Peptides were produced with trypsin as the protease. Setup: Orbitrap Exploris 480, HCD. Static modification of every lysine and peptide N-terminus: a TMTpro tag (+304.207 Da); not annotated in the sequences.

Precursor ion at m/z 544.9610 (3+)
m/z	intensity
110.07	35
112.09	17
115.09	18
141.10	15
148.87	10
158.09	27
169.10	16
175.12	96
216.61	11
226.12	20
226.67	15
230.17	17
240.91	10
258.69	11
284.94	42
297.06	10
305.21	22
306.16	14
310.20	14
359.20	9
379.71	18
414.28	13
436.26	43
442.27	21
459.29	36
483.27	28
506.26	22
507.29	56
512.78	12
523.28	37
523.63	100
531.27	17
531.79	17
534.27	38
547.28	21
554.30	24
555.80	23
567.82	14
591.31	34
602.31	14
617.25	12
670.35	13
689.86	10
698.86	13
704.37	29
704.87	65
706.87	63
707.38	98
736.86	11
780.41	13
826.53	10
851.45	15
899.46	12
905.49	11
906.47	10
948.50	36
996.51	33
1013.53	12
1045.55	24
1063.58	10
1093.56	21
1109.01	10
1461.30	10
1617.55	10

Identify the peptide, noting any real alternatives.
- M(+15.99)APPASRAPQMR (99%)

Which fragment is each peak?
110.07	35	none
112.09	17	Imm-R-NH3
115.09	18	none
141.10	15	none
148.87	10	none
158.09	27	y1-NH3
169.10	16	none
175.12	96	y1
216.61	11	none
226.12	20	none
226.67	15	none
230.17	17	none
240.91	10	none
258.69	11	none
284.94	42	none
297.06	10	none
305.21	22	whole tag
306.16	14	y2
310.20	14	none
359.20	9	none
379.71	18	y6++
414.28	13	none
436.26	43	none
442.27	21	none
459.29	36	b2-CH4SO
483.27	28	internal PASRA
506.26	22	none
507.29	56	none
512.78	12	none
523.28	37	b2
523.63	100	p-CH4SO+++
531.27	17	y4
531.79	17	none
534.27	38	none
547.28	21	y10-NH3++
554.30	24	none
555.80	23	y10++
567.82	14	none
591.31	34	y11++
602.31	14	y5
617.25	12	none
670.35	13	none
689.86	10	none
698.86	13	none
704.37	29	none
704.87	65	none
706.87	63	none
707.38	98	none
736.86	11	none
780.41	13	none
826.53	10	none
851.45	15	none
899.46	12	y8-NH3
905.49	11	none
906.47	10	none
948.50	36	none
996.51	33	y9-NH3
1013.53	12	y9
1045.55	24	none
1063.58	10	none
1093.56	21	y10-NH3
1109.01	10	none
1461.30	10	none
1617.55	10	none

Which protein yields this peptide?
Coiled-coil-helix-coiled-coil-helix domain-containing protein 2 (CHCHD2, Q9Y6H1), residues 12 to 23; number of other genes with the same peptide: 1.

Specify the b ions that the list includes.
b2.

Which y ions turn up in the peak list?
y1, y2, y4, y5, y6, y9, y10 and y11.